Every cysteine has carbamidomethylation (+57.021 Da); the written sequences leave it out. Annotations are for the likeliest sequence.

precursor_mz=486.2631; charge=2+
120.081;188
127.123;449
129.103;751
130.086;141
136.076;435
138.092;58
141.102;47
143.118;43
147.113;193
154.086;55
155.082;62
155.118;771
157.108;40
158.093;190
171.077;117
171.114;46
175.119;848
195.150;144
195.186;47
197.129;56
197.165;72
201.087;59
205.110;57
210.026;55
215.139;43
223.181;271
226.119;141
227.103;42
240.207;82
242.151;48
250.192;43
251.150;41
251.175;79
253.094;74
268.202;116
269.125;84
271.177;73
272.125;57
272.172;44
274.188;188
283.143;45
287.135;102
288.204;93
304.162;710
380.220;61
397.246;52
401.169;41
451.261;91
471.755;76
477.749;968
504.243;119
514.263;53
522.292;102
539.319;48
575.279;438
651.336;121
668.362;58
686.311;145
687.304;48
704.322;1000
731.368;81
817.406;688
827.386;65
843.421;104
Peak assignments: a1 (127.123), b1 (155.118), y1-18 (157.108), y1-17 (158.093), y1 (175.119), internal-EA (201.087), a2 (240.207), b2-18 (250.192), b2-17 (251.175), b2 (268.202), internal-EAA (272.125), y2-17 (287.135), y2 (304.162), b3-17 (380.220), b3 (397.246), internal-EAAE (401.169), precursor-17^2 (477.749), y4 (504.243), b5-17 (522.292), b5 (539.319), y5 (575.279), b6-17 (651.336), b6 (668.362), y6-18 (686.311), y6 (704.322), y7 (817.406)
Plausible peptides:
  [Delta:H(2)C(2)]-KLEAAEER - good
Modified residues: an acetaldehyde adduct on the N-terminus | Precursor error: +3.4 ppm | Bond coverage: 7 of 7 | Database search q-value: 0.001 | Precursor neutral mass: 970.512 Da

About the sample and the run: Organism: Homo sapiens. For digestion, trypsin was used. Precursors were fragmented using HCD; instrument: Q Exactive Plus.